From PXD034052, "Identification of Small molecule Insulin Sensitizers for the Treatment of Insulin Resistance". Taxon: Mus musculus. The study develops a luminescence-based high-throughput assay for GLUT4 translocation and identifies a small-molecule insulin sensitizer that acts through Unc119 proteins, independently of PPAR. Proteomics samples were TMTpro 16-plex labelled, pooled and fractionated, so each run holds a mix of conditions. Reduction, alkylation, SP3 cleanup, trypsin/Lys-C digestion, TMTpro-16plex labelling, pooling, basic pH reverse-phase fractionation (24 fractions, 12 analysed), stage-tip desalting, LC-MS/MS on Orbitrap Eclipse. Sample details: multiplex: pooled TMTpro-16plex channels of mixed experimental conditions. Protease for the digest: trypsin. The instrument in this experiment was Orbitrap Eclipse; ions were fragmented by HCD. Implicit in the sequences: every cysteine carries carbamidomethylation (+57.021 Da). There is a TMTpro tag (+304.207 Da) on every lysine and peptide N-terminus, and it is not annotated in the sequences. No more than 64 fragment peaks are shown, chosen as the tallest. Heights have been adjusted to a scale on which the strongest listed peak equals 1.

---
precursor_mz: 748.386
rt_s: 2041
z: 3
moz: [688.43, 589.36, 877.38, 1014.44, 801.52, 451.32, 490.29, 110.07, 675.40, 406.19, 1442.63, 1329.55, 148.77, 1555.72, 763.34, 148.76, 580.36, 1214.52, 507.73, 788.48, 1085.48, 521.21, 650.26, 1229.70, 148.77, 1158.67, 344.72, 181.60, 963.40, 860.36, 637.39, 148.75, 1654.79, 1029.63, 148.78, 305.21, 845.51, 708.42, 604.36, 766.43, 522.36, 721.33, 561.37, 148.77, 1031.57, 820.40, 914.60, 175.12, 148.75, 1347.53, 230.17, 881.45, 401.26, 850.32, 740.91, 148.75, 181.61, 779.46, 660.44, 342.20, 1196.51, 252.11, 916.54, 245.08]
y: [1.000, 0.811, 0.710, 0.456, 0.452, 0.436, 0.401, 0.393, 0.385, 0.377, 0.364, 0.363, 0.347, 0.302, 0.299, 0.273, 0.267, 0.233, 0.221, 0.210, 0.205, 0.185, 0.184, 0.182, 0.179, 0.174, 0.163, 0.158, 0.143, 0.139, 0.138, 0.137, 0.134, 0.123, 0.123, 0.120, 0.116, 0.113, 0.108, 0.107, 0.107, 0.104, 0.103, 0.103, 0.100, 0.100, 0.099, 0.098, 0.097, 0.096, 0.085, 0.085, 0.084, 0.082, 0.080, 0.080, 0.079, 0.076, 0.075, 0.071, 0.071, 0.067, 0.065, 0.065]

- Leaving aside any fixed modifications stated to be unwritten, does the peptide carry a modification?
  No, none.

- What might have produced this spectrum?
  GQVVILDEAHNIEDCAR (very strong)

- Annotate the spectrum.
  175.12 -> y1; 406.19 -> y3; 521.21 -> y4; 650.26 -> y5; 763.34 -> y6; 877.38 -> y7; 1014.44 -> y8; 507.73 -> y8++; 1085.48 -> y9; 1214.52 -> y10; 1329.55 -> y11; 1442.63 -> y12; 1555.72 -> y13; 1654.79 -> y14; 490.29 -> b2; 589.36 -> b3; 688.43 -> b4; 801.52 -> b5; 914.60 -> b6; 1029.63 -> b7; 1158.67 -> b8; 1229.70 -> b9; 740.91 -> b11++; 860.36 -> y7-NH3; 1196.51 -> y10-H2O; 561.37 -> a3; 660.44 -> a4; 245.08 -> int(DE); 252.11 -> int(HN); 342.20 -> int(ILD); 110.07 -> H immonium; 305.21 -> tag ion